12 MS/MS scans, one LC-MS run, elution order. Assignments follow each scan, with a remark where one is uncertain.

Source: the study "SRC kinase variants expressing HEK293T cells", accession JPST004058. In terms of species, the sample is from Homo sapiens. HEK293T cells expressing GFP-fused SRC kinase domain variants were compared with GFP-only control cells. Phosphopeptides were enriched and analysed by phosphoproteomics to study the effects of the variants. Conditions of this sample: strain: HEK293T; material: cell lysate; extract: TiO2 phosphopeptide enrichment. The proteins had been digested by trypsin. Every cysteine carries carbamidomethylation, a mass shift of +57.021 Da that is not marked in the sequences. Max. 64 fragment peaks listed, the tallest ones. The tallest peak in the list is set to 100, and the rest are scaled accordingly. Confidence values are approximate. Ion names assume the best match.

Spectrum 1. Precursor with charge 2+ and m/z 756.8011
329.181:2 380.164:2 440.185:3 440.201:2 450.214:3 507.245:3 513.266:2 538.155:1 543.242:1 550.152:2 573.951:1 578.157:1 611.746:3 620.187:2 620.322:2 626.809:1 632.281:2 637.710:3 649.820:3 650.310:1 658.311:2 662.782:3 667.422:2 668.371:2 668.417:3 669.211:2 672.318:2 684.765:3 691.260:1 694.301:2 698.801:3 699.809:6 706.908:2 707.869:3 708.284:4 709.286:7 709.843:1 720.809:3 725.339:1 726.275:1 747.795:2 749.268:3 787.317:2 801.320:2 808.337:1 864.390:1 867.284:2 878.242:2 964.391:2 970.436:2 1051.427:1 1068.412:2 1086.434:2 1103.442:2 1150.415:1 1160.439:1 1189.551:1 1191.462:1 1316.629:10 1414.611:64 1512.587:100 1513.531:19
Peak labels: b3 329.181, y4 450.214, y5 507.245, y6 620.322, b6 726.275, precursor-H2O 2+ 747.795, y7 787.317, y10-H3PO4 1086.434, b10 1150.415, precursor 1512.587
Possible identities:
- KAES(ph)TES(ph)IGSSEK (leaning)
- KAEST(ph)ES(ph)IGSSEK (doubtful)
Localization is not certain.

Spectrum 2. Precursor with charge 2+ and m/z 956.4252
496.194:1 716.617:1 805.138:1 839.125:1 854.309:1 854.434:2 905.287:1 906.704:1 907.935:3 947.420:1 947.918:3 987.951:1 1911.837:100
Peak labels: y8 854.434, precursor-H2O 2+ 947.420, precursor-NH3 2+ 947.918, precursor 1911.837
Possible identities:
- RPDHSGGS(ph)PSPPTSEPAR (doubtful)
- RPDHSGGSPS(ph)PPTSEPAR (doubtful)
- RPDHS(ph)GGSPSPPTSEPAR (doubtful)
Localization is not certain.

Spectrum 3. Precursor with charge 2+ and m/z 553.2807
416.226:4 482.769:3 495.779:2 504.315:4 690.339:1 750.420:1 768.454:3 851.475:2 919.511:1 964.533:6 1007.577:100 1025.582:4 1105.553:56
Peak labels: y4 416.226, b6 690.339, y7 768.454, precursor 1105.553
Possible identities:
- AVS(ph)PVRPSGR (tentative)

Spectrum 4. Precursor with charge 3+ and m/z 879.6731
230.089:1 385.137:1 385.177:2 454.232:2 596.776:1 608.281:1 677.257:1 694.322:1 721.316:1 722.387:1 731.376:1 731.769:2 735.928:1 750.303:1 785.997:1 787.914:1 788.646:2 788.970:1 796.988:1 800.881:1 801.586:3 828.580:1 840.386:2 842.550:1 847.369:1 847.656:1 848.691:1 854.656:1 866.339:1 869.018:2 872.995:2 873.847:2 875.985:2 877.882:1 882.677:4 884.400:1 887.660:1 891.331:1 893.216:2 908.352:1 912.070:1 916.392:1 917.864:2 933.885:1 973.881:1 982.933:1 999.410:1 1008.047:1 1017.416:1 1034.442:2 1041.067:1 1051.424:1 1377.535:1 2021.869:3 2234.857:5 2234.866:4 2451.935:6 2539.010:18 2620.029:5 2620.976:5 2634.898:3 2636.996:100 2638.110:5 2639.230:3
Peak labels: b4-H2O 385.137, y5 2+ 385.177, y10 2+ 596.776, y22 3+ 788.646, y6 840.386, y16 2+ 873.847, b9 891.331, y17-H2O 2+ 908.352, y20-H2O 2+ 1051.424, y20-H3PO4 2021.869, y21 2234.857, precursor 2636.996
Possible identities:
- DASEDSAQSGS(ph)EGGSGHASAHYMYR (tentative)
- DASEDSAQSGSEGGS(ph)GHASAHYMYR (doubtful)
- DASEDSAQSGSEGGSGHAS(ph)AHYMYR (doubtful)
Localization is not certain.

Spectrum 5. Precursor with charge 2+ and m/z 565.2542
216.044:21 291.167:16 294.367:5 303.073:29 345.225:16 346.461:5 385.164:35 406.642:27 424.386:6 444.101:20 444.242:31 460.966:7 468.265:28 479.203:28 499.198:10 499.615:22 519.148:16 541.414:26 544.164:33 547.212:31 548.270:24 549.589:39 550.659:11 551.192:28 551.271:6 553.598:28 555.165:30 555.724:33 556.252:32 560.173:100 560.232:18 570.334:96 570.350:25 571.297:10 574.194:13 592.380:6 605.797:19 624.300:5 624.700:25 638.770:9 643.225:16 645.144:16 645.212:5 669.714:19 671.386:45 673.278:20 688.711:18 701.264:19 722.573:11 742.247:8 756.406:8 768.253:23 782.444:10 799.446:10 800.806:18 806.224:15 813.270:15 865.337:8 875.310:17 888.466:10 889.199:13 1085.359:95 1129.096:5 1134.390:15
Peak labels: a2 303.073, y3 345.225, precursor-H2O 2+ 556.252, b4 560.173, y5 570.334, y6 671.386, b6-NH3 768.253, y7 799.446
Possible identities:
- YS(ph)QTPQIGR (fairly confident)
- Y(ph)SQTPQIGR (doubtful)
Localization is not certain.

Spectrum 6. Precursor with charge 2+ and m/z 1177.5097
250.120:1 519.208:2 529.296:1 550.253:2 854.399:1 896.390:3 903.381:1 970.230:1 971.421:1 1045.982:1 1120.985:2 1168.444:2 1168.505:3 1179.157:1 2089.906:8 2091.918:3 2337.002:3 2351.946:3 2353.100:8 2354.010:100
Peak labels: y5 529.296, b5 550.253, b11 1168.505, y19 2089.906, precursor 2354.010
Possible identities:
- YTPTSPSYSPSSPEY(ph)TPTSPK (doubtful)
- YTPTSPSYSPSS(ph)PEYTPTSPK (doubtful)
- YTPTSPSYSPSSPEYT(ph)PTSPK (doubtful)
- YTPTSPSY(ph)SPSSPEYTPTSPK (doubtful)
Localization is not certain.

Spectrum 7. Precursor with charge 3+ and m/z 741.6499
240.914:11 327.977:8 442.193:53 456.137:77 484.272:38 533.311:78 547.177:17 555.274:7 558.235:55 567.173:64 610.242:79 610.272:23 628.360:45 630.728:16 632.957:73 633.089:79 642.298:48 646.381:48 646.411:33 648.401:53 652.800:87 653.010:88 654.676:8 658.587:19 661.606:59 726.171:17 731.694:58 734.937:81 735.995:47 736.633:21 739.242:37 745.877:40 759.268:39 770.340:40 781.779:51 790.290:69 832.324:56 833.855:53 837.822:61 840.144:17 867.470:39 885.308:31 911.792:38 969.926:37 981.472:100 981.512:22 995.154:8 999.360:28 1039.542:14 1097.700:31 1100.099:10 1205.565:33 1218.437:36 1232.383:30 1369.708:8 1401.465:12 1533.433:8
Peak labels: y5 533.311, y6 646.381, b7-H2O 739.242, b8 885.308, y9 981.512, b9 999.360
Possible identities:
- KS(ph)SMDGAQNQDDGYLALSSR (tentative)
- KSS(ph)MDGAQNQDDGYLALSSR (tentative)
Localization is not certain.

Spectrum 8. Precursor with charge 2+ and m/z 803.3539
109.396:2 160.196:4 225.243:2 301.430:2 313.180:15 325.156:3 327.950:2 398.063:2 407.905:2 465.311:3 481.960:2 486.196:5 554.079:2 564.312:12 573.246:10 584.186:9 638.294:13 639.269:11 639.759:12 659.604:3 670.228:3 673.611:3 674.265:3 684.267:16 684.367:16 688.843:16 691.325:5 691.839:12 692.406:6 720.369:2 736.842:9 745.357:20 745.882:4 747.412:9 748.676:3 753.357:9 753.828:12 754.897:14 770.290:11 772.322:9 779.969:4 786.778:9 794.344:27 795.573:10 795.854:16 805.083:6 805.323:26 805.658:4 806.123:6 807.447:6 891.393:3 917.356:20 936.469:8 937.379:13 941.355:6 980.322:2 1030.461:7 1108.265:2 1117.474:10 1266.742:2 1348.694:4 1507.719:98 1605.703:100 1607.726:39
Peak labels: b5 670.228, y5 692.406, precursor-H2O 2+ 794.344, y6 807.447, y7 936.469, y8 1117.474
Possible identities:
- CQSLT(ph)EDLEFRK (fairly confident)
- CQS(ph)LTEDLEFRK (doubtful)
Localization is not certain.

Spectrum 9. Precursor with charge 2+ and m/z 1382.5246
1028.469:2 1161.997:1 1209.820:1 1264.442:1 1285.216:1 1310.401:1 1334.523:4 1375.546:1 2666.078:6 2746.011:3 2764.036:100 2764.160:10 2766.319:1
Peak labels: y9 1028.469, precursor 2764.036
Possible identities:
- NLEHLS(ph)SFSS(ph)DEDDPGYSQDAYK (doubtful)
- NLEHLSS(ph)FSS(ph)DEDDPGYSQDAYK (doubtful)
- NLEHLS(ph)SFS(ph)SDEDDPGYSQDAYK (doubtful)
- NLEHLSSFS(ph)S(ph)DEDDPGYSQDAYK (doubtful)
Localization is not certain.

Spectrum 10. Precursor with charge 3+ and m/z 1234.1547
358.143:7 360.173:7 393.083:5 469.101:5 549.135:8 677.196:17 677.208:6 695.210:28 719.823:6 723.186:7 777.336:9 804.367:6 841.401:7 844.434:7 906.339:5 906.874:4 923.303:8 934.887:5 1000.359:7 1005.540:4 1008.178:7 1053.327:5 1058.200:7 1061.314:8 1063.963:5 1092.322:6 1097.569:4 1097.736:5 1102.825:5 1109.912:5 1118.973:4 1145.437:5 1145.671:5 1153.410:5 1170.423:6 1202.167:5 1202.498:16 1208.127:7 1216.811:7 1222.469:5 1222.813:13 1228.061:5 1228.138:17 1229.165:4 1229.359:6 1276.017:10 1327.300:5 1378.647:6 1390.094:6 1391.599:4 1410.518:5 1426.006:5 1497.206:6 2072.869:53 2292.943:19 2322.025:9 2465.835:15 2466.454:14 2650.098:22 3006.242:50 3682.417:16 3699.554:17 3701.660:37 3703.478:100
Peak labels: int(PME) 358.143, b4 393.083, b6-H2O 549.135, b7-H2O 677.196, b7 695.210, b9 923.303, y18 2+ 934.887, y11 1097.569, y23-H2O 2+ 1202.498, precursor-H2O 3+ 1228.138, y20 2072.869, y22 2292.943, y28 3006.242
Possible identities:
- (pyro)-QGS(ph)GSSQPMEVQEGYGFGSGDDPY(ph)SSAEPHVSGVK (tentative)
- (pyro)-QGSGS(ph)SQPMEVQEGYGFGSGDDPY(ph)SSAEPHVSGVK (doubtful)
Localization is not certain.

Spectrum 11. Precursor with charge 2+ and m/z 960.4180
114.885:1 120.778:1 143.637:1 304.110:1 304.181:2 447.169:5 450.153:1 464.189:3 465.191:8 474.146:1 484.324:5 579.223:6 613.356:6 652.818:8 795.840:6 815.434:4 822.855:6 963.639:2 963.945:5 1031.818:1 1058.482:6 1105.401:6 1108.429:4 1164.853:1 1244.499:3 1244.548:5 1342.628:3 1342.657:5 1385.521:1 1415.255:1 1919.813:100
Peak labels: b3-NH3 447.169, b3 464.189, y4 484.324, b4 579.223, y5 613.356, y7 815.434, b8 1105.401, y10 1244.548, precursor 1919.813
Possible identities:
- YNWDPSVY(ph)DSELPVR (fairly confident)

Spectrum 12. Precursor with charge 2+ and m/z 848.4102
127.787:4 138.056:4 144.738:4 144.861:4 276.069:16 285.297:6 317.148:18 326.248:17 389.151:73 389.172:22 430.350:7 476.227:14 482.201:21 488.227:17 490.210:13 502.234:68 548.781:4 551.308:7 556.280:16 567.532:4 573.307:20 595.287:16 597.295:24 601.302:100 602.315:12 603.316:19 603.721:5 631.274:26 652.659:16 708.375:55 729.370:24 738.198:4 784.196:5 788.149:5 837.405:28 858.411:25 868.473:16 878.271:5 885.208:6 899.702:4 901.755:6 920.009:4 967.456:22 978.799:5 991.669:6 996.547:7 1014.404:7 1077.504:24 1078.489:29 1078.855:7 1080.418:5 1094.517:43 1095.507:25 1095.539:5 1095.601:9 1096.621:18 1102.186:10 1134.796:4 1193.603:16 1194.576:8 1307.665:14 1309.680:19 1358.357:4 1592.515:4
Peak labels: b2 276.069, b3 389.151, y4 482.201, b4 502.234, a5 573.307, y5 595.287, y10 2+ 597.295, b5 601.302, y6 708.375, b6 729.370, y7 837.405, b7 858.411, y8-H3PO4 868.473, y9-H3PO4 996.547, y9-NH3 1077.504, y9 1094.517, y10-H3PO4 1095.601, y10 1193.603
Possible identities:
- CDILVQEELLAS(ph)PK isolated at M+1 (fairly confident)